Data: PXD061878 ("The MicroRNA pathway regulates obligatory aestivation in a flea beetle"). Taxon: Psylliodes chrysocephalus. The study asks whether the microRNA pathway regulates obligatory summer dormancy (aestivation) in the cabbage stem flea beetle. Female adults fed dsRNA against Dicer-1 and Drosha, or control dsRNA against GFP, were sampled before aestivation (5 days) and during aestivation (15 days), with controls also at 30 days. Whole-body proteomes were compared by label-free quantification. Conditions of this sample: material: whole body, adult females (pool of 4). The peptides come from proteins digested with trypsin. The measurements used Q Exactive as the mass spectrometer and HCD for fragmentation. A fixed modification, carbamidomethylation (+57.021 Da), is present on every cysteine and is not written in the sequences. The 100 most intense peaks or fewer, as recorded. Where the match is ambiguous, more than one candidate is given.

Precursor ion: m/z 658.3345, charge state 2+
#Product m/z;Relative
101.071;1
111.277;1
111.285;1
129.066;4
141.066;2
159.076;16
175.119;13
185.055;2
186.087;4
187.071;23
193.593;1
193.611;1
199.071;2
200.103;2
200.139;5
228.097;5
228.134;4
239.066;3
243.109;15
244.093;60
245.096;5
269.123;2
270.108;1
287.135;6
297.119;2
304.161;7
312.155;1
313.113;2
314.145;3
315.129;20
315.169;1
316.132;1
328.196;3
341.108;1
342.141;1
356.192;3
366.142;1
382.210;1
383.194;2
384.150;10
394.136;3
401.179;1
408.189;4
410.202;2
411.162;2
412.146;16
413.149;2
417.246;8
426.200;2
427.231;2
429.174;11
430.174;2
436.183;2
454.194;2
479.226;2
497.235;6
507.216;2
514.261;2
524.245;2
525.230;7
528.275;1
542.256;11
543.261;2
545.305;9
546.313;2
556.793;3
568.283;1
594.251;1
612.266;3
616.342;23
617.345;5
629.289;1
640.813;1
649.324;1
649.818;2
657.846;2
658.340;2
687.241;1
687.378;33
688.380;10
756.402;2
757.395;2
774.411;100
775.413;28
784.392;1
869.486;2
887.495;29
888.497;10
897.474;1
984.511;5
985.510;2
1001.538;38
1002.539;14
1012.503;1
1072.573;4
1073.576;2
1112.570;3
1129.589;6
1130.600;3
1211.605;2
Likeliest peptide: DAGANLSAAQLER
Confidence: very strong
Modifications: none | Monoisotopic mass: 1314.6528 Da | Precursor error: +1.3 ppm
What each peak is: 175.119 y1 | 304.161 y2 | 417.246 y3 | 545.305 y4 | 616.342 y5 | 687.378 y6 | 774.411 y7 | 887.495 y8 | 1001.538 y9 | 1072.573 y10 | 1129.589 y11 | 187.071 b2 | 244.093 b3 | 315.129 b4 | 429.174 b5 | 542.256 b6 | 629.289 b7 | 1012.503 b11 | 287.135 y2-NH3 | 528.275 y4-NH3 | 756.402 y7-H2O | 869.486 y8-H2O | 984.511 y9-NH3 | 1112.570 y11-NH3 | 556.793 y11-NH3++ | 297.119 b4-H2O | 411.162 b5-H2O | 412.146 b5-NH3 | 524.245 b6-H2O | 525.230 b6-NH3 | 612.266 b7-NH3 | 159.076 a2 | 401.179 a5 | 514.261 a6 | 649.324 precursor-H2O++ | 649.818 precursor-NH3++ | 129.066 internal AG | 186.087 internal AN | 200.103 internal AQ | 200.139 internal NL-CO | 228.134 internal NL | 243.109 internal GAN | 314.145 internal AGAN | 356.192 internal GANL | 101.071 immonium Q | 245.096 b3 isotope | 316.132 b4 isotope | 413.149 b5-NH3 isotope | 430.174 b5 isotope | 543.261 b6 isotope | 546.313 y4 isotope | 617.345 y5 isotope | 688.380 y6 isotope | 775.413 y7 isotope | 888.497 y8 isotope | 985.510 y9-NH3 isotope | 1002.539 y9 isotope | 1073.576 y10 isotope | 1130.600 y11 isotope